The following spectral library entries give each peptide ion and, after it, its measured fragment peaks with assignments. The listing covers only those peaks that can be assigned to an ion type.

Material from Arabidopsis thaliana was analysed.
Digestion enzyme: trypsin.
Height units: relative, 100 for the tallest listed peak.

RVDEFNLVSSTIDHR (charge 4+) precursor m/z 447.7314
175.120; 13.7 (y1)
200.140; 12.0 (int(NL-CO))
228.136; 9.7 (int(NL))
312.179; 97.0 (y2)
321.173; 15.2 (y5^2)
364.688; 14.9 (y6^2)
371.204; 45.2 (b3)
399.197; 7.7 (y7-H2O^2)
408.204; 43.2 (y7^2)
427.206; 23.8 (y3)
457.739; 19.7 (y8^2)
472.250; 20.8 (a4)
500.247; 100.0 (b4)
540.289; 26.0 (y4)
619.319; 9.4 (a5)
641.338; 27.6 (y5)
647.316; 39.2 (b5)
728.371; 27.5 (y6)
733.368; 8.9 (a6)
744.333; 11.2 (b6-NH3)
761.356; 75.0 (b6)
815.401; 56.6 (y7)
857.416; 7.9 (b7-NH3)
874.440; 9.4 (b7)
Estimated probability: 0.99

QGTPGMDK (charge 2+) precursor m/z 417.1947
147.113; 33.9 (y1)
155.081; 13.3 (int(PG))
159.076; 14.8 (int(GT))
168.076; 17.7 (b2-H2O)
169.060; 11.8 (b2-NH3)
262.139; 41.7 (y2)
269.123; 18.5 (b3-H2O)
270.107; 10.1 (b3-NH3)
274.130; 87.9 (y5^2)
393.180; 16.2 (y3)
401.148; 34.0 (int(PGMD))
408.187; 84.6 (prec-H2O^2)
423.198; 20.6 (b5-H2O)
450.201; 70.7 (y4)
547.254; 100.0 (y5)
554.237; 12.4 (b6-H2O)
669.264; 16.1 (b7-H2O)
705.321; 9.9 (y7)
Estimated probability: 0.99

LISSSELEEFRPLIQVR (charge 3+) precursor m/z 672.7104
175.119; 1.3 (y1)
199.180; 13.6 (a2)
227.175; 3.5 (b2)
514.822; 3.1 (y8^2)
579.344; 1.9 (y9^2)
643.865; 2.3 (y10^2)
700.407; 3.8 (y11^2)
725.469; 2.2 (y6)
764.930; 3.2 (y12^2)
808.443; 7.1 (y13^2)
851.958; 11.9 (y14^2)
886.472; 3.9 (y15-H2O^2)
895.474; 100.0 (y15^2)
943.011; 1.1 (y16-H2O^2)
952.018; 7.2 (y16^2)
1140.651; 1.0 (y9-NH3)
Estimated probability: 0.99